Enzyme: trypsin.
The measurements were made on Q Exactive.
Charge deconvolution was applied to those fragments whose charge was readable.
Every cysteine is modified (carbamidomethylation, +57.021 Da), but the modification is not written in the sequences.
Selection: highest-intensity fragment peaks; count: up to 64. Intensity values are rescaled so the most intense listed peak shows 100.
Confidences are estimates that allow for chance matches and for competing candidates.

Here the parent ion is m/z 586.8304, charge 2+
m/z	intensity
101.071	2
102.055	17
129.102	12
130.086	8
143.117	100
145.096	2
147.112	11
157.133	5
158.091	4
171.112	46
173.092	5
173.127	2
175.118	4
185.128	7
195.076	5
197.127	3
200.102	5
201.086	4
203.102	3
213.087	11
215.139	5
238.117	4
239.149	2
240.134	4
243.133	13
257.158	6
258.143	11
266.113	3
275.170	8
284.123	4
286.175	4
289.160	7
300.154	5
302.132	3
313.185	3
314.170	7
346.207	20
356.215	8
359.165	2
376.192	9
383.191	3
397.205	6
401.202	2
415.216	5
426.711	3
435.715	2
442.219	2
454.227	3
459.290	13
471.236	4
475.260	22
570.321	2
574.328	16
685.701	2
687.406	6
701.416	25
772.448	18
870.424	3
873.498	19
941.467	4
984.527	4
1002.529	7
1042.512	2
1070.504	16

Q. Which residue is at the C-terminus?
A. Lysine (K).

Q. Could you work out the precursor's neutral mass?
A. The expression (m/z − 1.00728) × 2 evaluates to 1171.646 Da.

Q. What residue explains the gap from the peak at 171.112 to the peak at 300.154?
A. Gap 129.042: glutamate (E), residue mass 129.043.

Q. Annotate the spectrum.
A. y1 147.112; y2 275.170; y3 346.207; y4 459.290; y6 701.416; y7 772.448; y8 873.498; b2 171.112; b3 300.154; b4 401.202; y1-H2O 129.102; y1-NH3 130.086; y2-H2O 257.158; y2-NH3 258.143; y5-H2O 570.321; y9-H2O 984.527; b4-H2O 383.191; b5-H2O 454.227; a2 143.117; internal TA-CO 145.096; internal AL-CO 157.133; internal TA 173.092; internal AL 185.128; internal AQ 200.102; internal LE-CO 215.139; internal LE 243.133; internal ETA-H2O 284.123; internal TAL 286.175; internal ETA 302.132; internal LAQ 313.185; internal ALE 314.170; internal LEL 356.215; internal LETA 415.216; imm Q 101.071; imm E 102.055

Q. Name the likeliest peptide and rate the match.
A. GLETALELAQK (99%)